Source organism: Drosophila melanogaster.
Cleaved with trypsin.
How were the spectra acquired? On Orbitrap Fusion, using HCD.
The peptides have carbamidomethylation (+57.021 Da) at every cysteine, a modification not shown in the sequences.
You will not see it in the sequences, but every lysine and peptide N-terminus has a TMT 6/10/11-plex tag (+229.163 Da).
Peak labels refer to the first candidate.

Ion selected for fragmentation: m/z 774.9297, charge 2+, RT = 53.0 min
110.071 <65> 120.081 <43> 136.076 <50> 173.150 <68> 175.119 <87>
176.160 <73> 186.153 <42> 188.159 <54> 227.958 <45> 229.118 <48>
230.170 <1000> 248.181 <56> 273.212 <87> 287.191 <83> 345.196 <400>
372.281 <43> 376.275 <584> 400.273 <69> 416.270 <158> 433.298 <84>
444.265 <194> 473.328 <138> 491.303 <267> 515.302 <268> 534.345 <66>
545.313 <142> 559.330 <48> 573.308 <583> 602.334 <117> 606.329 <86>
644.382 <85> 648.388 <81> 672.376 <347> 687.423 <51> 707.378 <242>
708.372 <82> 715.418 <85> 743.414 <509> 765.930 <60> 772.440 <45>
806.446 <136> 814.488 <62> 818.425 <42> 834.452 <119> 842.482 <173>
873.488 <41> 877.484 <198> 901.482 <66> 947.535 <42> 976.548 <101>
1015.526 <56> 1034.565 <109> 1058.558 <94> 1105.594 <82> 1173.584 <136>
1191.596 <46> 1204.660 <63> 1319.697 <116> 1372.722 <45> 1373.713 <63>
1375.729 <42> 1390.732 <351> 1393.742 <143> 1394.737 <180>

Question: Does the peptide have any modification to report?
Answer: No, there is none to report.

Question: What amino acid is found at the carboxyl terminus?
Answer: It is lysine (K).

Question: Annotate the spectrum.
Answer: {"internal VE": 229.118, "intact tag": 230.170, "b1": 345.196, "y1": 376.275, "a2": 416.270, "b2": 444.265, "y2": 491.303, "a3": 545.313, "b3": 573.308, "y3": 606.329, "a4": 644.382, "b4": 672.376, "y4": 707.378, "a5": 715.418, "b5": 743.414, "prec-H2O++": 765.930, "y5": 806.446, "a6": 814.488, "b6": 842.482, "y6": 877.484, "y7": 976.548, "b8": 1058.558, "y8": 1105.594, "b9": 1173.584, "y9": 1204.660}

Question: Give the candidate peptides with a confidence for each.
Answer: DVEVAVTDDK (99%)

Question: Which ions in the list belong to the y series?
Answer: y1, y2, y3, y4, y5, y6, y7, y8 and y9.

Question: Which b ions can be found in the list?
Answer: b1, b2, b3, b4, b5, b6, b8 and b9.

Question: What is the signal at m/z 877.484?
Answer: The signal at m/z 877.484 is annotated y6: the last 6 residues (AVTDDK), charge 1+.